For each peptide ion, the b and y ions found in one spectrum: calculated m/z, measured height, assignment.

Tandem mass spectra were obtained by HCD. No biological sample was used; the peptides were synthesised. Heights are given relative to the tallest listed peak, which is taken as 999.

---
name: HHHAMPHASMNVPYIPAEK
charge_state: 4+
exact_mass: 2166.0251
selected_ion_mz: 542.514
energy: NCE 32
ms2:
  1251.526: 5  # b11
  919.410: 19  # b8
  916.514: 6  # y8
  848.373: 33  # b7
  817.445: 534  # y7
  805.859: 16  # b14++
  724.327: 16  # b13++
  720.393: 174  # y6
  711.314: 18  # b6
  675.801: 233  # b12++
  626.267: 951  # b11++
  614.262: 149  # b5
  569.245: 111  # b10++
  557.329: 204  # y5
  503.725: 210  # b9++
  483.221: 40  # b4
  483.221: 40  # b13+++
  460.209: 141  # b8++
  450.870: 11  # b12+++
  444.245: 999  # y4
  424.690: 119  # b7++
  417.847: 102  # b11+++
  412.184: 39  # b3
  409.226: 491  # y7++
  379.832: 15  # b10+++
  356.161: 19  # b6++
  347.193: 50  # y3
  336.152: 81  # b9+++
  307.634: 11  # b5++
  307.142: 11  # b8+++
  283.463: 5  # b7+++
  279.168: 5  # y5++
  276.155: 67  # y2
  275.125: 369  # b2
  242.114: 15  # b4++
  222.626: 24  # y4++
  206.596: 9  # b3++
  147.113: 40  # y1

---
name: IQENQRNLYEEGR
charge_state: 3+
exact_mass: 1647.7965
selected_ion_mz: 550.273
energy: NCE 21
ms2:
  996.522: 9  # b8
  883.438: 7  # b7
  880.416: 10  # y7
  768.363: 314  # y12++
  766.373: 11  # y6
  709.339: 14  # b11++
  704.334: 999  # y11++
  653.289: 121  # y5
  644.818: 10  # b10++
  639.813: 120  # y10++
  613.294: 5  # b5
  582.791: 29  # y9++
  580.296: 35  # b9++
  518.762: 28  # y8++
  498.765: 105  # b8++
  490.226: 85  # y4
  442.223: 50  # b7++
  385.201: 13  # b6++
  383.690: 5  # y6++
  371.193: 29  # b3
  361.183: 23  # y3
  327.148: 11  # y5++
  242.150: 208  # b2
  232.140: 22  # y2

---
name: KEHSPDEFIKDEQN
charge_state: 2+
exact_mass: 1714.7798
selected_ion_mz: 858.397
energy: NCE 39
ms2:
  1234.559: 134  # y10
  1083.510: 487  # b9
  970.427: 637  # b8
  823.358: 277  # b7
  746.368: 130  # y6
  694.315: 189  # b6
  633.284: 999  # y5
  485.717: 141  # b8++
  482.236: 682  # b4
  395.204: 678  # b3
  261.119: 229  # y2
  258.145: 386  # b2
  133.061: 408  # y1

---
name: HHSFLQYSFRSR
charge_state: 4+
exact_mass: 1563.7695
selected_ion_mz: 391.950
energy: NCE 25
ms2:
  815.416: 8  # y6
  750.368: 9  # b6
  652.353: 14  # y5
  645.833: 10  # y10++
  622.310: 76  # b5
  602.317: 34  # y9++
  565.320: 5  # y4
  528.783: 449  # y8++
  509.226: 305  # b4
  476.577: 5  # y11+++
  472.241: 999  # y7++
  464.227: 234  # b11+++
  408.212: 636  # y6++
  383.182: 14  # b9+++
  375.688: 21  # b6++
  362.157: 110  # b3
  352.858: 16  # y8+++
  334.159: 3  # b8+++
  326.680: 121  # y5++
  315.163: 5  # y7+++
  311.658: 26  # b5++
  283.164: 18  # y4++
  275.125: 194  # b2
  272.477: 3  # y6+++
  262.151: 19  # y2
  255.116: 48  # b4++
  209.630: 4  # y3++
  181.582: 18  # b3++
  175.119: 32  # y1
  138.066: 10  # b2++

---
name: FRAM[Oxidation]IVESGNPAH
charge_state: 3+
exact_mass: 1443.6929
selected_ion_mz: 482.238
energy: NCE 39
ms2:
  863.444: 11  # b7
  810.374: 6  # y8
  734.402: 46  # b6
  711.306: 66  # y7
  635.333: 356  # b5
  582.263: 122  # y6
  522.249: 802  # b4
  504.253: 4  # b9++
  495.231: 68  # y5
  438.210: 33  # y4
  375.214: 238  # b3
  356.156: 33  # y7++
  324.167: 645  # y3
  318.170: 14  # b5++
  304.177: 289  # b2
  261.628: 239  # b4++
  227.114: 176  # y2
  219.608: 4  # y4++
  188.111: 32  # b3++
  162.587: 4  # y3++
  156.077: 999  # y1